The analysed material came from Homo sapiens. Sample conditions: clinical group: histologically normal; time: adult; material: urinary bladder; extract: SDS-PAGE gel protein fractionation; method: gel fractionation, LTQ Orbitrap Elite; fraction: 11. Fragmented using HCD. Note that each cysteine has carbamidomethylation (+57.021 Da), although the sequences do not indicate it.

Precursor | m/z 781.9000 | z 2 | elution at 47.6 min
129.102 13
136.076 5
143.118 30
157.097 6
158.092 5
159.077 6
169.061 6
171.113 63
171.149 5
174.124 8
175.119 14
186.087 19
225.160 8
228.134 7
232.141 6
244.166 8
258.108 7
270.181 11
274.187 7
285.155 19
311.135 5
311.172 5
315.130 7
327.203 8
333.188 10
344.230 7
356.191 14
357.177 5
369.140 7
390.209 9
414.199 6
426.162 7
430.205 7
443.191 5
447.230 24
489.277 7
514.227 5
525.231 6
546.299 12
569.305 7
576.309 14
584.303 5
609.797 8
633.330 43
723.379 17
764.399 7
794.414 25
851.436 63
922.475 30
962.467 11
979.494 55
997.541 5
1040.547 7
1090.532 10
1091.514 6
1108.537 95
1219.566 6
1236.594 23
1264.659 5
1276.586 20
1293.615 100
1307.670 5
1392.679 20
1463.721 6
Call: VAVGQEQAFSVNTRG
Confidence: high, 99%
Also possible: n/a
Calculated mass: 1561.7849 Da
Error: +0.4 ppm
Bonds covered: 12 of 14
Protein's organism: Homo sapiens
Annotation:
129.102: internal VG-CO
143.118: a2
157.097: internal VG
158.092: internal GQ-CO
171.113: b2
186.087: internal GQ
228.134: internal AVG
232.141: y2
258.108: internal QE
270.181: b3
285.155: internal VGQ
315.130: internal GQE
327.203: b4
333.188: y3
356.191: internal AVGQ
414.199: internal VGQE
430.205: y4-NH3
443.191: internal GQEQ
447.230: y4
546.299: y5
584.303: b6
609.797: y11-H2O(2+)
633.330: y6
851.436: y8
962.467: y9-NH3
979.494: y9
1090.532: y10-H2O
1091.514: y10-NH3
1108.537: y10
1219.566: y11-NH3
1236.594: y11
1276.586: y12-NH3
1293.615: y12
1392.679: y13
1463.721: y14